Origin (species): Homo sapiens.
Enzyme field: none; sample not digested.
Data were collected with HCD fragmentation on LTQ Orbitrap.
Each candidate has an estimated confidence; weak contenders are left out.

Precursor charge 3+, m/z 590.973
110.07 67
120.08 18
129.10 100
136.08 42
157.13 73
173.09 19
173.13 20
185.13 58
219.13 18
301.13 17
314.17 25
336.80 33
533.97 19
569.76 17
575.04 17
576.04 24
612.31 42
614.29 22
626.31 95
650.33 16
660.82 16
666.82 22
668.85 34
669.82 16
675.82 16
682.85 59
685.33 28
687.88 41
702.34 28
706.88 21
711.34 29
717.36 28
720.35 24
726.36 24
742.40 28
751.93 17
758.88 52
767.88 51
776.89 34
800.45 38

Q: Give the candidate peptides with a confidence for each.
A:
* LAEYHAKATEHLSTLS - firm, 99%

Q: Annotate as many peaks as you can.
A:
imm H	110.07
imm Y	136.08
a(2)	157.13
internal AT	173.09
b(2)	185.13
y(2)	219.13
internal YH	301.13
b(3)	314.17
b(5)	614.29
b(11)^2+	626.31
b(12)^2+	682.85
b(6)	685.33
b(13)-18^2+	717.36
b(13)^2+	726.36
b(14)-18^2+	767.88
b(14)^2+	776.89

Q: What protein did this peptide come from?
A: Apolipoprotein A-I (APOA1, P02647), residues 213 to 228.

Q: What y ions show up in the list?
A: y2.